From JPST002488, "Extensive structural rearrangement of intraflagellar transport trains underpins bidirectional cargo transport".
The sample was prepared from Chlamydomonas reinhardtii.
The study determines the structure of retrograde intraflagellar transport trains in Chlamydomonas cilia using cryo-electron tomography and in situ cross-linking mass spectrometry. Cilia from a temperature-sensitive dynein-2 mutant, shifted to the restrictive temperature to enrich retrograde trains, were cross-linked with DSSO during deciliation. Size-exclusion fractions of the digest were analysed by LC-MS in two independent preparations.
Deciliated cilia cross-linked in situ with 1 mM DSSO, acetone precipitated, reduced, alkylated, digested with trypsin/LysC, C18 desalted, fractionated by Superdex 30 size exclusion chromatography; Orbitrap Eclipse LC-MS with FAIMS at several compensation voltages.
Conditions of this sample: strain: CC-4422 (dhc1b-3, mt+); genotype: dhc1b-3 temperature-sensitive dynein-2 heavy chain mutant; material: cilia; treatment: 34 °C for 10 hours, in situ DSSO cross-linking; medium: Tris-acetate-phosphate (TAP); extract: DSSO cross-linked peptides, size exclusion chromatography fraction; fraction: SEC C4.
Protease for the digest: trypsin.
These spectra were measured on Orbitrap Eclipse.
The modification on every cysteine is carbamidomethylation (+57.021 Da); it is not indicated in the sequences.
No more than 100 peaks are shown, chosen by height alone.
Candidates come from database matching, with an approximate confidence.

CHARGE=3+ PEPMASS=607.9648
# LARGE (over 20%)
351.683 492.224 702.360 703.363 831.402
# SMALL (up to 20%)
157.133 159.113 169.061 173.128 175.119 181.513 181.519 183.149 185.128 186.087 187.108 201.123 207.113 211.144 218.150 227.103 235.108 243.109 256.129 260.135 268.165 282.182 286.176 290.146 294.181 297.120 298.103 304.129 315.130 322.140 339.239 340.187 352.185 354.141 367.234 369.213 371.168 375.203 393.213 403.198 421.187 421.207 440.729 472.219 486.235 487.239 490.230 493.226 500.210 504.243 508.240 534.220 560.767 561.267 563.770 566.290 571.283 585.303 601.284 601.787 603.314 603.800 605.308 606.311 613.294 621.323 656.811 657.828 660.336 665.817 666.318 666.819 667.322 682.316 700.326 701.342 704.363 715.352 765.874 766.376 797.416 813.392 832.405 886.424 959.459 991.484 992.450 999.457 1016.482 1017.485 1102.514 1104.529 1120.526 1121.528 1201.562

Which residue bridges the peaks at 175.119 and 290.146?
A residue mass of 115.027, that of aspartate (D), matches the observed gap of 115.027.

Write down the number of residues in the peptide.
17 amino acid residues.

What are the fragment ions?
y1+ +R 175.119 | y2+ +D 290.146 | y3+ +M 421.187 | y4+ +A 492.224 | y5+ +I 605.308 | y6+ +P 702.360 | y6++ 351.683 | y7+ +E 831.402 | y8+ +Q 959.459 | y9+ +G 1016.482 | y11+ +GQ 1201.562 | y11++ 601.284 | y12++ +L 657.828 | y13++ +S 701.342 | b2+ +YA 235.108 | b3+ +S 322.140 | b4+ +V 421.207 | b5+ +S 508.240 | b6+ +L 621.323 | b10+ 991.484 | b11+ +E 1120.526 | y7-H2O+ 813.392 | y9-NH3+ 999.457 | y10-H2O++ 563.770 | b3-H2O+ 304.129 | b4-H2O+ 403.198 | b5-H2O+ 490.230 | b6-H2O+ 603.314 | b7-H2O+ 660.336 | b11-H2O+ 1102.514 | a2+ 207.113 | a4+ 393.213 | IA-CO internal 157.133 | SV-CO internal 159.113 | SL-CO internal 173.128 | PI-CO internal 183.149 | IA internal 185.128 | GQ internal 186.087 | SV internal 187.108 | SL internal 201.123 | PI internal 211.144 | EP internal 227.103 | GQG internal 243.109 | PIA internal 282.182 | GQE-H2O internal 297.120 | GQE internal 315.130 | EPI internal 340.187 | GQGQ internal 371.168 | y6++ isotope 352.185 | y4+ isotope 493.226 | y11++ isotope 601.787 | y5+ isotope 606.311 | y6+ isotope 703.363 | y6+ 2nd isotope 704.363 | y7+ isotope 832.405 | y9+ isotope 1017.485 | b11+ isotope 1121.528

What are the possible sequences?
YASVSLGQGQEPIAMDR (0.99)

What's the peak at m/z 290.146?
That peak, m/z 290.146, is y2+: the last 2 residues (DR), charge 1+.

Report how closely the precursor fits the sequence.
Against the calculated m/z of 607.9648, the error is -0.1 ppm.

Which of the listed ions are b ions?
b2, b3, b4, b5, b6, b10 and b11.

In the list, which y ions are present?
y1, y2, y3, y4, y5, y6, y7, y8, y9, y11, y12 and y13.